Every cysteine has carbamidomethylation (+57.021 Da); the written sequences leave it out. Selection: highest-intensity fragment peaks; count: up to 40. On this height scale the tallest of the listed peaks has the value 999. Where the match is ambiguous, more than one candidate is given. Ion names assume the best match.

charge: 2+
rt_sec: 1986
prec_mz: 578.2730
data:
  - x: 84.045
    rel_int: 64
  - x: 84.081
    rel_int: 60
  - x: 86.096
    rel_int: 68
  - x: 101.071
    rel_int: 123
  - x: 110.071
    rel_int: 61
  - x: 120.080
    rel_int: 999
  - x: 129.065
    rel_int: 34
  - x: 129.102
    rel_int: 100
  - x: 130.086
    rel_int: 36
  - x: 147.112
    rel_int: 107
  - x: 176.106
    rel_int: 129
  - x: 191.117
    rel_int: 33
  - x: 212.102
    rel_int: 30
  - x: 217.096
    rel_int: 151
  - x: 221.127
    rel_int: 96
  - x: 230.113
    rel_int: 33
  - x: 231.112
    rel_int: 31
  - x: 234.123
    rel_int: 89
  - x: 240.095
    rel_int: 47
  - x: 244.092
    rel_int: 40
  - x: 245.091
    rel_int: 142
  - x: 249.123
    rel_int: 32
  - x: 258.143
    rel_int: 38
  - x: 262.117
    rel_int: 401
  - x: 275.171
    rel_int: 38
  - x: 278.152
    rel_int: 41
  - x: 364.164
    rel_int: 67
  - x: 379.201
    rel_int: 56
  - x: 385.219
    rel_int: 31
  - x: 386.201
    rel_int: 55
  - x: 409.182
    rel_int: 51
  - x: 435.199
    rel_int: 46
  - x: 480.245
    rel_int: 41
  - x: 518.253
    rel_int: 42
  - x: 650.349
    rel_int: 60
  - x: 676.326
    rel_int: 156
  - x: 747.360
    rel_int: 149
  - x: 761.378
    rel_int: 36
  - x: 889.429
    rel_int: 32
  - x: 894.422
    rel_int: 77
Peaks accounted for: 147.112 [y1 +K]; 275.171 [y2 +Q]; 518.253 [y4 +DQ]; 676.326 [y6 +GT]; 747.360 [y7 +A]; 894.422 [y8 +F]; 262.117 [b2 +FN]; 409.182 [b3 +F]; 129.102 [y1-H2O]; 130.086 [y1-NH3]; 258.143 [y2-NH3]; 385.219 [y3-H2O]; 386.201 [y3-NH3]; 245.091 [b2-NH3]; 234.123 [a2]; 129.065 [internal AG]; 212.102 [internal AGT-H2O]; 230.113 [internal AGT]; 244.092 [internal DQ]; 84.045 [Q-NH3 immonium]; 84.081 [K-NH3 immonium]; 101.071 [Q immonium]; 120.080 [F immonium]
Matches:
- FNFAGTDQQK | 99%
Theoretical neutral mass: 1154.5356 Da | Cleavages seen: 6 of 9 | Taxon: Nitrospira moscoviensis | Residues the ladder does not order: F1-N2, G5-T6, D7-Q8

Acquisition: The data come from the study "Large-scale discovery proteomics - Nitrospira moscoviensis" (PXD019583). This one is from Nitrospira moscoviensis. Sample details: run type: fraction series; strain: M-1; genome: NZ_CP011801.1; material: cells; medium: NOB mineral salts medium with nitrite; setting: membrane bioreactor, steady state; extract: soluble protein fraction, high pH reversed-phase fractionated; fraction: high pH fraction 4. Protease used: trypsin. MS/MS acquired on Q Exactive.